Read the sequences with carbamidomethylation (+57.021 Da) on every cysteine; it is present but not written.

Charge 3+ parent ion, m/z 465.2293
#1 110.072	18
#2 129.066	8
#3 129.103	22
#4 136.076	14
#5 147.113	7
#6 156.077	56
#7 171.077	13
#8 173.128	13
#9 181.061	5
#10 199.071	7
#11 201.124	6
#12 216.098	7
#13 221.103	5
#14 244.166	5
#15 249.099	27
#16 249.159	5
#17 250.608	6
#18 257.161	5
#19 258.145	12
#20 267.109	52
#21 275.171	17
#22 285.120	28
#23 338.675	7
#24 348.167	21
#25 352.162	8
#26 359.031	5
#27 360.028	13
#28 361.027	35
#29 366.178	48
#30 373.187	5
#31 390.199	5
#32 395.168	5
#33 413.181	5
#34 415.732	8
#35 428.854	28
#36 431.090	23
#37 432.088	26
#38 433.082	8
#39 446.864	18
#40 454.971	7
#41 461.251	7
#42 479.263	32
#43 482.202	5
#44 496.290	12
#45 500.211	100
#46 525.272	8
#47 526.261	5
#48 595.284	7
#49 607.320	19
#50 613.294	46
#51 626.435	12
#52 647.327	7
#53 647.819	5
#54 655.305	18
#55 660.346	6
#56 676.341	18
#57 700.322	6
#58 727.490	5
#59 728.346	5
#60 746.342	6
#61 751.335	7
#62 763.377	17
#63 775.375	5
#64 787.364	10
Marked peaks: 156.077 is y1 | 285.120 is y2 | 413.181 is y3 | 500.211 is y4 | 250.608 is y4++ | 613.294 is y5 | 700.322 is y6 | 787.364 is y7 | 267.109 is b2 | 366.178 is b3 | 479.263 is b4 | 607.320 is b5 | 395.168 is y3-H2O | 482.202 is y4-H2O | 595.284 is y5-H2O | 249.099 is b2-H2O | 348.167 is b3-H2O | 461.251 is b4-H2O | 676.341 is b6-H2O | 338.675 is b6-H2O++ | 763.377 is b7-H2O | 173.128 is SL-CO internal | 201.124 is SL internal | 216.098 is QS internal | 110.072 is imm. H
Suggested sequence: EHVLQSSLSQEH (99%)
Mods: none
Calculated monoisotopic mass: 1392.6634 Da
Matched intensity: 58%
Backbone bonds with an ion: 10 of 11
Precursor neutral mass: 1392.666 Da
Order taken from the database: E1-H2

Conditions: The sample derives from Homo sapiens. Fragmentation was carried out by HCD.